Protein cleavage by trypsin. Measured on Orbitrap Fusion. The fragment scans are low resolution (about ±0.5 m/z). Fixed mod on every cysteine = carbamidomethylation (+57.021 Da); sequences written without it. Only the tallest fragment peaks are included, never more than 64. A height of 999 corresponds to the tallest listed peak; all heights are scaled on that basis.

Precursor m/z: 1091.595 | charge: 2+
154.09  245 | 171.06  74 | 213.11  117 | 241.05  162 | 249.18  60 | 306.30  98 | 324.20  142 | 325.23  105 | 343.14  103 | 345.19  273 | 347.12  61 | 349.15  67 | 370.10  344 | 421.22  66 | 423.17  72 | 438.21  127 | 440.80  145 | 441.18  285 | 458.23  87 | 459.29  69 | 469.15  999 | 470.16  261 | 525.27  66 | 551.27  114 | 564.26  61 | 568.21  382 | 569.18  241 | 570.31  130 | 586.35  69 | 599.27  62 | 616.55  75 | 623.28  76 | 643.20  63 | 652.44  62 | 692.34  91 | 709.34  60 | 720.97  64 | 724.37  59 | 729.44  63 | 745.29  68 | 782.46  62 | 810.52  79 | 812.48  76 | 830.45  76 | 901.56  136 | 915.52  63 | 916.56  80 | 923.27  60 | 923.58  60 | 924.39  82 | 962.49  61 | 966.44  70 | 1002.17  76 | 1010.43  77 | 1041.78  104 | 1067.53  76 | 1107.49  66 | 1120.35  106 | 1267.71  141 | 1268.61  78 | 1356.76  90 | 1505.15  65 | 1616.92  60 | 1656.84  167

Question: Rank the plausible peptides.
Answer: (pyro)-QEEVVLFSPNLLMLQLPTK (prob. 0.99)

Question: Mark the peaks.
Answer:
mz,ion
345.19,y3
458.23,y4
586.35,y5
830.45,y7
1267.71,y11
241.05,b2
370.10,b3
469.15,b4
568.21,b5
915.52,b8
812.48,y7-H2O
962.49,y17-H2O++
551.27,b5-NH3
810.52,b7-H2O
213.11,a2
441.18,a4
470.16,b4 isotope
1268.61,y11 isotope

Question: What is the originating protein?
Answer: Uncharacterized protein (Tery_3548, Q10YP0), residues 124 to 142.

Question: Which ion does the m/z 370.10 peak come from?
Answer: It is b3 at m/z 370.10: the first 3 residues (QEE), charge 1+.

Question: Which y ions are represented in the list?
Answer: y3, y4, y5, y7 and y11.

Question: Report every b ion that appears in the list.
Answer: b2, b3, b4, b5 and b8.